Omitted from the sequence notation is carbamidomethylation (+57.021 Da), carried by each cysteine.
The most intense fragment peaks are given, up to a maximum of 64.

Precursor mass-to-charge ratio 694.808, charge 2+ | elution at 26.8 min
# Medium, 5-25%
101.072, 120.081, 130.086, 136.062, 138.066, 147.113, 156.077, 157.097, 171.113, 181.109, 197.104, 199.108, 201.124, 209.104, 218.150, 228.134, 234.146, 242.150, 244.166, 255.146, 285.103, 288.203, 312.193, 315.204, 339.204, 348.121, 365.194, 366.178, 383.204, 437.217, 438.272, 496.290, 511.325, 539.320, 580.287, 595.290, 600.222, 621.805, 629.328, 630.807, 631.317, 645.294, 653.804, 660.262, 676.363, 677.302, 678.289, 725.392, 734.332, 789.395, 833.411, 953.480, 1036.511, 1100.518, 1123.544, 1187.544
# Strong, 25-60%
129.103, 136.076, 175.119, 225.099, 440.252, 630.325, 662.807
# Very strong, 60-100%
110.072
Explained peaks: y1 +R at 175.119 | y6 at 789.395 | b2 +HS at 225.099 | b5 +M[Oxidation]NN at 600.222 | y6-CH4SO at 725.392 | y8-CH4SO at 953.480 | y9-CH4SO at 1100.518 | y10-CH4SO at 1187.544 | a2 at 197.104 | prec-CH4SO++ at 662.807 | immonium Q at 101.072 | immonium H at 110.072
Top candidate: HSM[Oxidation]NNPEM[Oxidation]LQR 90%
Modified residues: oxidation on M3 and oxidation on M8; Molecular formula: C54H89N19O20S2; Theoretical neutral mass: 1387.5973 Da; Share of listed intensity explained: 30%; Backbone bonds with an ion: 3 of 10; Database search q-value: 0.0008; Taxon: Caenorhabditis elegans; Measured neutral mass: 1387.601 Da

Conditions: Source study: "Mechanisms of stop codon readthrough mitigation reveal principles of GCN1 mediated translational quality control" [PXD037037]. Species in the dataset: Caenorhabditis elegans and Homo sapiens. The protease used was trypsin. Spectra were recorded on Q Exactive HF using HCD fragmentation.